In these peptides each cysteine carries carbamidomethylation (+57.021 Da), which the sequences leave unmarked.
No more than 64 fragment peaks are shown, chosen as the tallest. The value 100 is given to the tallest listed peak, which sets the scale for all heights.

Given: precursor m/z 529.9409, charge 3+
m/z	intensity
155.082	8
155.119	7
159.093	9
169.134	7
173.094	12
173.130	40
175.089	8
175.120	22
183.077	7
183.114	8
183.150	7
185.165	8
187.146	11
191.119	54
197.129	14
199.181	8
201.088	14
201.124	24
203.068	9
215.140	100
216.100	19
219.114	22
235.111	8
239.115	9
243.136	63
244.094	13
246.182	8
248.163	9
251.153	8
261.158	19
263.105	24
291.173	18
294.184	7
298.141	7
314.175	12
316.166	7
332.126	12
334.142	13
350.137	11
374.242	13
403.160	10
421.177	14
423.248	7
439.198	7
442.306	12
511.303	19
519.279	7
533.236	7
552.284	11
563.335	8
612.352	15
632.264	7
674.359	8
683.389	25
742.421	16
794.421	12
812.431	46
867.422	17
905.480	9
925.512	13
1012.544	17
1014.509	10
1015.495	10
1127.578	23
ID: LEAFDSIEATHLNK (confident, 99%)
PTMs: none
Chemical formula: C70H110N18O24
Theoretical neutral mass: 1586.7940 Da
Mass error: +4.3 ppm
Explained intensity: 43%
Protein: Presequence protease, mitochondrial (A0A8R2AIX7)
Location: 990-1003
Species: Bombyx mori
Neutral mass: 1586.801 Da
Order taken from the database: L1-E2, N13-K14
Fragment ions: a2 = 215.140 | b2 = 243.136 | y2 = 261.158 | b3 = 314.175 | internal FDS-H2O = 332.126 | internal AFD = 334.142 | internal FDS = 350.137 | y3 = 374.242 | internal AFDS = 421.177 | internal EATH = 439.198 | y4 = 511.303 | y5 = 612.352 | y6 = 683.389 | y7-H2O = 794.421 | y7 = 812.431 | y8 = 925.512 | y9 = 1012.544 | y10 = 1127.578

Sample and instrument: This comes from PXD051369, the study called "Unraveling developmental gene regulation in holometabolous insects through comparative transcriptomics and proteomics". Sampled organism(s): Bombyx mori. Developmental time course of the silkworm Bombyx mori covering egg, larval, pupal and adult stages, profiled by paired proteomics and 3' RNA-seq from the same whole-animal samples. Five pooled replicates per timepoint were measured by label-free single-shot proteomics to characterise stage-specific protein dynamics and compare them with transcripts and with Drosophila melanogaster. The sample: material: whole animal; time: egg, freshly laid (white); stage: egg. Cleavage enzyme: trypsin. Instrument: Orbitrap Exploris 480, HCD.